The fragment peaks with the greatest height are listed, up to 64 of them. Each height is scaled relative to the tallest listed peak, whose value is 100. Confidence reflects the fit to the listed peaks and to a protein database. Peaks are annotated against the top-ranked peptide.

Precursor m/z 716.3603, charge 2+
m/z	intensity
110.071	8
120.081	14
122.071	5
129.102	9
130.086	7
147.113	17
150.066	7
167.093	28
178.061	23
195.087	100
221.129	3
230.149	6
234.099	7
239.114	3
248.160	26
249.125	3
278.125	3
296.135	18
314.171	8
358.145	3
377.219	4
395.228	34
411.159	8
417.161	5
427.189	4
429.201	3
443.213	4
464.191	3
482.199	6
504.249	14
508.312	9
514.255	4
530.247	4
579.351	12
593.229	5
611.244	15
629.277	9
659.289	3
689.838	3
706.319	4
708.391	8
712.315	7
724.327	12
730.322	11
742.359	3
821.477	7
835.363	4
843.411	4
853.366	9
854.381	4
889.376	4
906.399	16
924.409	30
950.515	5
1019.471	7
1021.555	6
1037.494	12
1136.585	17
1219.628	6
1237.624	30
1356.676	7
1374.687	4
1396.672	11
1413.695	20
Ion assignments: 147.113 (y1+), 248.160 (y2+), 395.228 (y3+), 508.312 (y4+), 579.351 (y5+), 708.391 (y6+), 821.477 (y7+), 950.515 (y8+), 1021.555 (y9+), 1136.585 (y10+), 1237.624 (y11+), 1374.687 (y12+), 195.087 (b2+), 296.135 (b3+), 411.159 (b4+), 482.199 (b5+), 611.244 (b6+), 724.327 (b7+), 853.366 (b8+), 427.189 (b8++), 924.409 (b9+), 1037.494 (b10+), 129.102 (y1-H2O+), 130.086 (y1-NH3+), 230.149 (y2-H2O+), 377.219 (y3-H2O+), 1219.628 (y11-H2O+), 1356.676 (y12-H2O+), 278.125 (b3-H2O+), 464.191 (b5-H2O+), 593.229 (b6-H2O+), 706.319 (b7-H2O+), 835.363 (b8-H2O+), 906.399 (b9-H2O+), 1019.471 (b10-H2O+), 167.093 (a2+), 221.129 (int FT-CO), 239.114 (int HT), 249.125 (int FT), 314.171 (int AEI), 417.161 (int TDAE), 443.213 (int AEIE), 110.071 (imm H), 120.081 (imm F)
Best candidate: GHTDAEIEAIFTK - confident, 99%
Modified residues: none
Formula: C63H98N16O22
Cleavages seen: 12 of 12
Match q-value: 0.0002
Measured neutral mass: 1430.706 Da

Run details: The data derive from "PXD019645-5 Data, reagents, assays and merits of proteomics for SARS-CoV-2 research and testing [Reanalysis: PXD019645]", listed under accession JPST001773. Protease used: trypsin. Instrument for these spectra: Orbitrap Fusion Lumos.